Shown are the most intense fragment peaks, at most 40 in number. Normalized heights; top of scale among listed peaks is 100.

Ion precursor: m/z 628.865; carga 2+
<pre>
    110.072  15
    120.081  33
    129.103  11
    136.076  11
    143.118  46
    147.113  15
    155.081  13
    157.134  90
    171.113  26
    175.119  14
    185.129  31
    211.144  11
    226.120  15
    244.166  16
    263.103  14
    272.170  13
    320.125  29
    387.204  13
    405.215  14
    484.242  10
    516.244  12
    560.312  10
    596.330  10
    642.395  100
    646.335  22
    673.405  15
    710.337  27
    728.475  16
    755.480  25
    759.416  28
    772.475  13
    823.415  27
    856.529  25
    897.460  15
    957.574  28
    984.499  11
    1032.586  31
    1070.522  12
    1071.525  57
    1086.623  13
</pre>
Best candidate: GIETTLPLSAVR
ID confidence: 99%
Mods: none | Elemental formula: C55H97N15O18 | Theoretical neutral mass: 1255.7136 Da | Protein's organism: Danio rerio | Measured neutral mass: 1255.715 Da | Order not shown by the fragments: G1-I2, P7-V11
Peak annotations: a2 at 143.12, b2 at 171.11, y1 at 175.12, b5-H2O at 484.24, y6 at 642.40, y7 at 755.48, y8 at 856.53, y9 at 957.57, y10 at 1086.62

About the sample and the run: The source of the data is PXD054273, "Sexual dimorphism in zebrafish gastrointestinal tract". Taxonomy: Danio rerio. Sample details: material: gastrointestinal tract. Digested with trypsin. The instrument was Q Exactive HF, and the fragmentation method was HCD.